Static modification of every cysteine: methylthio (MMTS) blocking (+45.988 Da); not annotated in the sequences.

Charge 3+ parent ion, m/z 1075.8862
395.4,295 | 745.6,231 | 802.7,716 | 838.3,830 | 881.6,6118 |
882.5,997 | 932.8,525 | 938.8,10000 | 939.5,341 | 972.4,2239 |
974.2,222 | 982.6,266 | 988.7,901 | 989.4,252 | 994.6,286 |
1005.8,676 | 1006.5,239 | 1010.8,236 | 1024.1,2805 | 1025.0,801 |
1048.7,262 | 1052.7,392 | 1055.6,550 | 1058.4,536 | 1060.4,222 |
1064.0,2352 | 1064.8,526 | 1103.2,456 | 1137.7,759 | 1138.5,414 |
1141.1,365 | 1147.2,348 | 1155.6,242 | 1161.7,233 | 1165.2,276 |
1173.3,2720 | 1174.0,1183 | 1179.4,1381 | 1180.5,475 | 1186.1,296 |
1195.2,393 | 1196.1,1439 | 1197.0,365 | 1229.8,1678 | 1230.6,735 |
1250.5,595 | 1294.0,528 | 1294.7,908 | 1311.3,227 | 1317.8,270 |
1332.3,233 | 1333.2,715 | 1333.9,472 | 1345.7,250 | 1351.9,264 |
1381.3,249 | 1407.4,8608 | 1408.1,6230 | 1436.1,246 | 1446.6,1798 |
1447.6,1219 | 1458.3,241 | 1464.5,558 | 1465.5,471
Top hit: (-17.03)-QVTTPEEIAQVATISANGDGAIGNLISDAMKK (confidence 0.90)
Chemical formula: C137H229N37O50S
Calculated monoisotopic mass: 3224.6235 Da
Matched intensity: 62%
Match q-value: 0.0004
From protein: Heat shock protein 60 (BEMITA_LOCUS8461, A0A7S5HG04)
Protein positions: 159-190
Precursor neutral mass: 3224.637 Da
Stretches of unproven order: Q1-T3, P5-E6, Q10-V11, T13-I14, A16-K32
Ion assignments:
y17(2+): 838.3
y18(2+): 881.6
y28(3+): 938.8
y29(3+): 972.4
y20(2+): 988.7
y21(2+): 1024.1
y10-H2O: 1058.4
y23(2+): 1137.7
y24(2+): 1173.3
b11: 1179.4
b11 13C: 1180.5
y25(2+): 1229.8
b12: 1250.5
y26(2+): 1294.0
y28(2+): 1407.4
b14-H2O: 1446.6
b14-H2O 13C: 1447.6
b14: 1464.5
b14 13C: 1465.5

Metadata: Sample source (organism): Bemisia tabaci. Cleavage enzyme: trypsin. Instrument | LTQ Orbitrap Velos. Low-resolution MS/MS; allow 0.5 m/z on fragment masses.